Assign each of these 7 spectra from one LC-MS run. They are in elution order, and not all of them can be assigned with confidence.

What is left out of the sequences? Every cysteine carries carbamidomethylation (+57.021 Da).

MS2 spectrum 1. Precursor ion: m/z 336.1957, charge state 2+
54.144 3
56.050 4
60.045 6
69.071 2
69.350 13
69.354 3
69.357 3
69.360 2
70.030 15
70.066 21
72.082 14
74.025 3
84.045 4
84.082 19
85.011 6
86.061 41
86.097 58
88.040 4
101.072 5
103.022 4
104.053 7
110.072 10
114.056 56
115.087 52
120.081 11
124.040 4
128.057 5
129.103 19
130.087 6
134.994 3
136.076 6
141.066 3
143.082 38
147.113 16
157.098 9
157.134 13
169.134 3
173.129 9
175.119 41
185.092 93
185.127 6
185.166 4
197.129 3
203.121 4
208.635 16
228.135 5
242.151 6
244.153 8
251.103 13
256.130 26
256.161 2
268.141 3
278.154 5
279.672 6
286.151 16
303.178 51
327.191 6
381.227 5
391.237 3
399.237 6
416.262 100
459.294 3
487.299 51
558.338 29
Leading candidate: unidentified

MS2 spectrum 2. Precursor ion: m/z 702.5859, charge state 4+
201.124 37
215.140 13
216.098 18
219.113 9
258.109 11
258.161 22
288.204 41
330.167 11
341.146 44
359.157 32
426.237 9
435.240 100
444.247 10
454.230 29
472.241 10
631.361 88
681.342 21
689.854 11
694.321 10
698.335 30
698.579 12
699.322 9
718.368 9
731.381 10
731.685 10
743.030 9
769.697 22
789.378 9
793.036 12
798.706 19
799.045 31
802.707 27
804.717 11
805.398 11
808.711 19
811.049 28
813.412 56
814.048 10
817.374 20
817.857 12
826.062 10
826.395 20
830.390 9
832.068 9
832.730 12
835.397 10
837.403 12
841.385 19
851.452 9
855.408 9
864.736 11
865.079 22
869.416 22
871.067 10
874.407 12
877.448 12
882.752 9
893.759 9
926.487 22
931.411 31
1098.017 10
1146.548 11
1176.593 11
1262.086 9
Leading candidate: unassigned

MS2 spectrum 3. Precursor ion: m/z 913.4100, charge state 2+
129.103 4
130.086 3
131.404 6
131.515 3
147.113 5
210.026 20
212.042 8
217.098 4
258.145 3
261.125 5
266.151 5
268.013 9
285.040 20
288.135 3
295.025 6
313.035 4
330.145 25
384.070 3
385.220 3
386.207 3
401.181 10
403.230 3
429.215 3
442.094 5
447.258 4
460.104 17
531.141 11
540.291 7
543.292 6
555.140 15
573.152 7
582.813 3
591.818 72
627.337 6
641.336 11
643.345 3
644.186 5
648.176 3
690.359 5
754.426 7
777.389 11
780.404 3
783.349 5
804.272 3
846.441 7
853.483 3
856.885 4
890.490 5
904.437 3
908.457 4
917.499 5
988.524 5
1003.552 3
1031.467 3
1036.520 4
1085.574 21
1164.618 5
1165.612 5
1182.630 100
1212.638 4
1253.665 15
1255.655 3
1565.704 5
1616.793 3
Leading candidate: no reliable match

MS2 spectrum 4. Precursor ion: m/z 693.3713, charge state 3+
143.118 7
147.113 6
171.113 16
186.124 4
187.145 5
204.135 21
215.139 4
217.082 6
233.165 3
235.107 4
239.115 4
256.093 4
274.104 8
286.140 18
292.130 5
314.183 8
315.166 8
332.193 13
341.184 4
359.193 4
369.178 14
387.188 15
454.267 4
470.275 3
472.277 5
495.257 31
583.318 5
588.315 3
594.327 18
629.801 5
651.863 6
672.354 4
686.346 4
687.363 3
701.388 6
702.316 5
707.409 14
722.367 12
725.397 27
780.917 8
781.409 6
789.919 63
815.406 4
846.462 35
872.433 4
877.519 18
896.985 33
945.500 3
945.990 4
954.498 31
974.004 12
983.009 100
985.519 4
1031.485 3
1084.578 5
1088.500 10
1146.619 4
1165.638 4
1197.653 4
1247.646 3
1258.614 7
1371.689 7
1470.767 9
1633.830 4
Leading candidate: unidentified

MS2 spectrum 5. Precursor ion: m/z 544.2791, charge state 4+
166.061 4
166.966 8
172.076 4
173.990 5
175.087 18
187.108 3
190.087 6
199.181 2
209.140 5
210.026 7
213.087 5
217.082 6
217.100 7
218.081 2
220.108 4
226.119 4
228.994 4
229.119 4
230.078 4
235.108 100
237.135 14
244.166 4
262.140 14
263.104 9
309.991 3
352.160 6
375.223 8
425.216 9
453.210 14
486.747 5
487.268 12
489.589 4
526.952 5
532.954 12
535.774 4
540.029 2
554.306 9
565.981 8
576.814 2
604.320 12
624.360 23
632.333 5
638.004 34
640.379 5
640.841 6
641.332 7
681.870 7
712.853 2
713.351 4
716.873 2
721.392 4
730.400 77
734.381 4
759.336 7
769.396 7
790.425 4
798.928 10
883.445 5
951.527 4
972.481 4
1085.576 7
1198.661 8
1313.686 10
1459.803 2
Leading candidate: NFTDVHPDYGARIQALLDK picked at isotope +1 (prob. 85%)
Explained peaks:
166.061 4 ?
166.966 8 ?
172.076 4 ?
173.990 5 ?
175.087 18 ?
187.108 3 ?
190.087 6 ?
199.181 2 ?
209.140 5 ?
210.026 7 ?
213.087 5 ?
217.082 6 ?
217.100 7 ?
218.081 2 ?
220.108 4 ?
226.119 4 ?
228.994 4 ?
229.119 4 ?
230.078 4 ?
235.108 100 ?
237.135 14 ?
244.166 4 ?
262.140 14 y2
263.104 9 ?
309.991 3 ?
352.160 6 int. DVH
375.223 8 y3
425.216 9 ?
453.210 14 int. TDVH
486.747 5 ?
487.268 12 y13^3+
489.589 4 ?
526.952 5 ?
532.954 12 y14^3+
535.774 4 ?
540.029 2 ?
554.306 9 ?
565.981 8 y15^3+
576.814 2 ?
604.320 12 y16^3+
624.360 23 y11^2+
632.333 5 ?
638.004 34 ?
640.379 5 ?
640.841 6 ?
641.332 7 ?
681.870 7 y12^2+
712.853 2 ?
713.351 4 ?
716.873 2 ?
721.392 4 y13-H2O^2+
730.400 77 y13^2+
734.381 4 ?
759.336 7 ?
769.396 7 ?
790.425 4 ?
798.928 10 y14^2+
883.445 5 ?
951.527 4 ?
972.481 4 ?
1085.576 7 ?
1198.661 8 ?
1313.686 10 ?
1459.803 2 y13

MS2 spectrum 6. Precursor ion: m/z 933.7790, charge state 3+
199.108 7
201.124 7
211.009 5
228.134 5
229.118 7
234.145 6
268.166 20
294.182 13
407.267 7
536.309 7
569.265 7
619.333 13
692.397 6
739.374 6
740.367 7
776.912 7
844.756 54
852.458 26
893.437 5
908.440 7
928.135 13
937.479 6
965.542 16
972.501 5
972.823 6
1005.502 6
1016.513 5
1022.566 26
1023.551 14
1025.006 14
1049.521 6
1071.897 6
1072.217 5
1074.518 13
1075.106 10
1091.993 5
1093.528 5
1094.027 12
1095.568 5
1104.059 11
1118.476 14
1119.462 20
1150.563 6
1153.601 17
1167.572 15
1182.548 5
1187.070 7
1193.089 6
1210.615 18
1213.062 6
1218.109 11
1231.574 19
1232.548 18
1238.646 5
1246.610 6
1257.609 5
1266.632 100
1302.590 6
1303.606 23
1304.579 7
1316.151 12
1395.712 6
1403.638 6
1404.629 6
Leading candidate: unknown

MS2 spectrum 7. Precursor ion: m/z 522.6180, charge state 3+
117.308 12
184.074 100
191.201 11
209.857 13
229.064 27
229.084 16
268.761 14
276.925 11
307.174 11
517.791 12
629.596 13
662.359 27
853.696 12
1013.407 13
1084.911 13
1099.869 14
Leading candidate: FVQLSSELM[+15.9949]NILR (prob. 30%)
Explained peaks:
117.308 12 ?
184.074 100 ?
191.201 11 ?
209.857 13 ?
229.064 27 ?
229.084 16 ?
268.761 14 ?
276.925 11 ?
307.174 11 ?
517.791 12 ?
629.596 13 ?
662.359 27 b6
853.696 12 ?
1013.407 13 ?
1084.911 13 ?
1099.869 14 ?

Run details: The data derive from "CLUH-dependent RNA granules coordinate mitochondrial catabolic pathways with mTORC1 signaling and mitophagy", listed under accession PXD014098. Organism: Mus musculus. The study asks how the mRNA-binding protein CLUH organises mitochondrial metabolism in liver cells in response to nutrients. Label-free proteomics compared primary hepatocytes from liver-specific Cluh knockout mice and wild-type littermates, under basal glucose-rich medium and after 2 h of HBSS starvation. Sample details: material: primary hepatocytes; genotype: liver-specific Cluh knockout. Digestion: trypsin. MS instrument: Q Exactive | fragmentation: HCD.